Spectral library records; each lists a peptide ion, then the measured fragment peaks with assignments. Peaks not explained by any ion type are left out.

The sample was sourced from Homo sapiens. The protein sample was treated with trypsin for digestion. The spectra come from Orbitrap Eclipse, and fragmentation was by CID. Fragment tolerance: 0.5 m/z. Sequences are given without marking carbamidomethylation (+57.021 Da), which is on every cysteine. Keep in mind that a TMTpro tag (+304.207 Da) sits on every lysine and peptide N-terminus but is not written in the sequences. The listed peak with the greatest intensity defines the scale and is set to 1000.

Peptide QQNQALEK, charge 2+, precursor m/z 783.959
<peaks>
433.29 / 363 = b1
451.35 / 827 = y1
452.27 / 174 = y1 13C
561.39 / 267 = b2
580.40 / 693 = y2
675.39 / 279 = b3
693.53 / 567 = y3
694.48 / 149 = y3 13C
764.46 / 589 = y4
765.57 / 270 = y4 13C
775.29 / 948 = prec-H2O++
803.45 / 386 = b4
874.43 / 606 = b5
892.51 / 251 = y5
987.58 / 633 = b6
1006.60 / 364 = y6
1116.57 / 1000 = b7
1134.69 / 495 = y7
1135.63 / 129 = y7 13C
</peaks>
Confidence: 99%

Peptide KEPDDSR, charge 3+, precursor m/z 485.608
<peaks>
262.20 / 308 = y2
377.21 / 33 = y3
433.70 / 61 = b2++
539.78 / 104 = b4++
589.28 / 26 = y5
597.51 / 1000 = b5++
640.68 / 30 = b6++
</peaks>
Confidence: 98%

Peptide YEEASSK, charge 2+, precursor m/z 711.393
<peaks>
451.30 / 1000 = y1
468.33 / 283 = b1
538.38 / 309 = y2
597.18 / 309 = b2
625.55 / 759 = y3
696.48 / 659 = y4
702.28 / 915 = prec-H2O++
726.27 / 278 = b3
797.44 / 389 = b4
884.44 / 227 = b5
953.51 / 508 = b6-H2O
</peaks>
Confidence: 98%

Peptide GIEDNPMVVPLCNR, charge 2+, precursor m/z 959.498
<peaks>
604.34 / 145 = b3
642.30 / 115 = y5-NH3
659.29 / 1000 = y5
660.27 / 505 = y5 13C
719.37 / 780 = b4
720.38 / 300 = b4 13C
758.32 / 405 = y6
833.41 / 412 = b5
834.39 / 209 = b5 13C
857.34 / 86 = y7
930.32 / 113 = b6
1061.44 / 143 = b7
1062.38 / 113 = b7 13C
1085.44 / 292 = y9
1160.49 / 307 = b8
1199.56 / 517 = y10
1259.58 / 554 = b9
1314.51 / 91 = y11
</peaks>
Confidence: 99%